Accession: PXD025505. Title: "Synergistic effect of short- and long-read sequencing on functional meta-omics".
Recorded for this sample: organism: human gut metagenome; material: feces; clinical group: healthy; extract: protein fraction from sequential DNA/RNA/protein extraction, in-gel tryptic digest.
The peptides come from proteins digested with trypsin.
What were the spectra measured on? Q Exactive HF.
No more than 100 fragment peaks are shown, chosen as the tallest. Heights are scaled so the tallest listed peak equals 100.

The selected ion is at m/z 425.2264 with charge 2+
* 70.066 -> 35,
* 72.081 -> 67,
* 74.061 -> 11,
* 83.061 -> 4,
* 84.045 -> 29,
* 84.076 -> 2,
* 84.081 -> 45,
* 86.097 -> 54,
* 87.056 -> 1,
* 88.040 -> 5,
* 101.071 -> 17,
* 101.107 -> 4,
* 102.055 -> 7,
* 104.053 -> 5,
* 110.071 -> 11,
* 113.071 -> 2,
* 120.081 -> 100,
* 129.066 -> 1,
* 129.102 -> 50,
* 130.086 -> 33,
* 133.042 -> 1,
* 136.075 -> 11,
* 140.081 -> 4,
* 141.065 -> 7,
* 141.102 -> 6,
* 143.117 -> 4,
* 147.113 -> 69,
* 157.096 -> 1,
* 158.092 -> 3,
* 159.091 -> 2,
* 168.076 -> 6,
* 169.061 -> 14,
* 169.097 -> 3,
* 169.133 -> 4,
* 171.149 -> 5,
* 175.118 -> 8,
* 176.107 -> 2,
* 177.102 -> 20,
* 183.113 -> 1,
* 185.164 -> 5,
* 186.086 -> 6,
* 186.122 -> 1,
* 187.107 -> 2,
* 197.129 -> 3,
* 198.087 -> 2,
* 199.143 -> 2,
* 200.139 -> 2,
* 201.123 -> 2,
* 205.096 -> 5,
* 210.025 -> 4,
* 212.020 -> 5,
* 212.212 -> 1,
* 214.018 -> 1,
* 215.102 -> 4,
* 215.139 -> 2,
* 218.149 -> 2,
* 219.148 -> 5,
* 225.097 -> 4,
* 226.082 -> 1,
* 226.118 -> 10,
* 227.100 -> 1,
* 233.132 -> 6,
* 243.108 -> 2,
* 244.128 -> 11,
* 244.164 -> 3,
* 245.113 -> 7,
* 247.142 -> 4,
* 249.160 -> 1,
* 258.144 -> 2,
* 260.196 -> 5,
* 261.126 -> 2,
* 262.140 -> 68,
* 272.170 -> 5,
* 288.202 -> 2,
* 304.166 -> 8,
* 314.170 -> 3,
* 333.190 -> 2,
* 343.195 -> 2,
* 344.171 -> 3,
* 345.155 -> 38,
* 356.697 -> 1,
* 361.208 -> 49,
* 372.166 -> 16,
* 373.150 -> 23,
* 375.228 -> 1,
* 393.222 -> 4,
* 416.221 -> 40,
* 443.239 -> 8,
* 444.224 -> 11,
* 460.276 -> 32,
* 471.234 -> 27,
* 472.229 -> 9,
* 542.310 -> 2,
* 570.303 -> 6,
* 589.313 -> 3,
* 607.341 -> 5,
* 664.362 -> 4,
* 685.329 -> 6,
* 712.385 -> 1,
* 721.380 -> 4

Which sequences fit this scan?
QGGFVVDK (99%)

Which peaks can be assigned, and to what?
Imm-V (72.081), Imm-Q-NH3 (84.045), Imm-K-NH3 (84.081), Imm-D (88.040), a1 (101.071), Imm-K (101.107), Imm-F (120.081), y1-H2O (129.102), y1-NH3 (130.086), y1 (147.113), a2 (158.092), b2-H2O (168.076), b2-NH3 (169.061), int. VV-CO (171.149), int. GF-CO (177.102), b2 (186.086), int. VD-CO (187.107), int. VV (199.143), int. GF (205.096), int. VD (215.102), int. FV-CO (219.148), b3-H2O (225.097), b3-NH3 (226.082), b3 (243.108), y2-H2O (244.128), y2-NH3 (245.113), int. FV (247.142), y2 (262.140), int. GFV (304.166), int. VVD (314.170), y3-H2O (343.195), y3 (361.208), b4-H2O (372.166), b4-NH3 (373.150), precursor-H2O(2+) (416.221), y4 (460.276), b5-H2O (471.234), b6-H2O (570.303), y5 (607.341), y6 (664.362), b7-H2O (685.329), y7 (721.380)

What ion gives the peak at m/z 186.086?
For m/z 186.086, the assignment is b2: the first 2 residues (QG), charge 1+.

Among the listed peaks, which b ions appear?
b2 and b3.

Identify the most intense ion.
What appears at m/z 120.081 is Imm-F, namely the immonium ion of phenylalanine.

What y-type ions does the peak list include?
y1, y2, y3, y4, y5, y6 and y7.